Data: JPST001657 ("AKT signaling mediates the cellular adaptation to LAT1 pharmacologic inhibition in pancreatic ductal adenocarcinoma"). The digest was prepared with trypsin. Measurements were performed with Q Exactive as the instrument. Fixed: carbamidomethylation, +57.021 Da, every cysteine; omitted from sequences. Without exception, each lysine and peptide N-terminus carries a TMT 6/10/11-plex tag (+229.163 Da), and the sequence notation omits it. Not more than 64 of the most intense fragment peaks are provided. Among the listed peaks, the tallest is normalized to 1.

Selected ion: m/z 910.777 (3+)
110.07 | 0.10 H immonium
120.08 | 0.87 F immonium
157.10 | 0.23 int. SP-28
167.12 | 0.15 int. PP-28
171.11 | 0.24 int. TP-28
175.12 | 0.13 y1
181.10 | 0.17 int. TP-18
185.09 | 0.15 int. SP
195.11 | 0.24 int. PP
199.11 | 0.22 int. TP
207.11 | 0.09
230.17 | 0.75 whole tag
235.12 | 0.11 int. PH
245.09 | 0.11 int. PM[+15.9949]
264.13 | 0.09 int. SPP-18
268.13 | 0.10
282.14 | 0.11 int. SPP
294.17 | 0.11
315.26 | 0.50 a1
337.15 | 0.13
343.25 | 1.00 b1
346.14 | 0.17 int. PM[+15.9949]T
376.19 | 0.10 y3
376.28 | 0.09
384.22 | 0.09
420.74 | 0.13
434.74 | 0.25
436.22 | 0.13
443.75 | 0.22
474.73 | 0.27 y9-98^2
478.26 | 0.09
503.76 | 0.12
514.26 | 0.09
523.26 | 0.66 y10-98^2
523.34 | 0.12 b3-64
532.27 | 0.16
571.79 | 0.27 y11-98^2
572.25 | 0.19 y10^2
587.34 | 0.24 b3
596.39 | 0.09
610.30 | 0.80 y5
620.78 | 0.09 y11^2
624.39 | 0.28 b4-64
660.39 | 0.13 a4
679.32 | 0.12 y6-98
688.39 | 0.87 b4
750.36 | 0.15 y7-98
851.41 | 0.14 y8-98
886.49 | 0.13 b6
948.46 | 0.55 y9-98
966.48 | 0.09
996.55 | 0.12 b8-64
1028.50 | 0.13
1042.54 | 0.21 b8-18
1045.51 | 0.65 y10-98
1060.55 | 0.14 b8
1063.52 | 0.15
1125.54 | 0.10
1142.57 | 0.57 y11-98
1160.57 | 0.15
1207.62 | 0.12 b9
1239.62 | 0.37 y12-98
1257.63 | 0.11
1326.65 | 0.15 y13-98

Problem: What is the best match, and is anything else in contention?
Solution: IPM[+15.9949]TPTSSFVSPPPPTAS[+79.9663]PHSNR
Certainty: 0.99
Close rivals: nothing close

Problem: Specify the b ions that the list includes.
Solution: b1, b3, b4, b6, b8 and b9.

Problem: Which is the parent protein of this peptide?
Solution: Interferon regulatory factor 2-binding protein 2 (IRF2BP2, Q7Z5L9), residues 389 to 411.

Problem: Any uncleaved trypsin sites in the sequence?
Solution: No site was missed.

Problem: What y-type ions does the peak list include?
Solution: y1, y3, y5, y10 and y11.